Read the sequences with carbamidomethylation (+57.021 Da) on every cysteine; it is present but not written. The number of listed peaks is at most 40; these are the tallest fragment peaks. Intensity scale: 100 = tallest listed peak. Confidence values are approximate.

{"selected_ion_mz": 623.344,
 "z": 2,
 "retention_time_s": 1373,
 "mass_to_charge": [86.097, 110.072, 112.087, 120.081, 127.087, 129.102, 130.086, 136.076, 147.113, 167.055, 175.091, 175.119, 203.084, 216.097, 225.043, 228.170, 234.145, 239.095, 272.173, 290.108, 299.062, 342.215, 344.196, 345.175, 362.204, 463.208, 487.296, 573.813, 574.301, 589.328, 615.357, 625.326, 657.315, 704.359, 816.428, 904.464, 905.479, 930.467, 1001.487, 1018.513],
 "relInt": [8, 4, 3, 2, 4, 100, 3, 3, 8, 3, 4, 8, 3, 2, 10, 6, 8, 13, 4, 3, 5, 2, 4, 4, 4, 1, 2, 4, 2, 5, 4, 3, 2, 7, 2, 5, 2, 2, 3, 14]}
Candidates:
* VKNTVDNLQSK | 0.99
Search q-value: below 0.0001 | Measured neutral mass: 1244.673 Da | Residues whose order the peaks leave open: T4-V5, N7-L8
Assigned peaks: 147.113 -> y1, 234.145 -> y2, 362.204 -> y3, 589.328 -> y5, 704.359 -> y6, 904.464 -> y8, 1018.513 -> y9, 573.813 -> y10^2+, 228.170 -> b2, 342.215 -> b3, 129.102 -> y1-H2O, 130.086 -> y1-NH3, 344.196 -> y3-H2O, 345.175 -> y3-NH3, 1001.487 -> y9-NH3, 86.097 -> Imm-L/I

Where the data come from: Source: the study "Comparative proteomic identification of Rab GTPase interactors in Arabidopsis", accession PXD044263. The material is from Arabidopsis thaliana. The sample: strain: Col-0; material: roots; treatment: naphthyl acetic acid; dose: 5 µM; time: 3 days after treatment (17 days growth); medium: 0.3x Murashige and Skoog, 1% sucrose, liquid; extract: anti-GFP co-immunoprecipitation of crosslinked microsomes. Enzymatic digestion was performed using trypsin. The mass spectrometer used for acquisition was Q Exactive.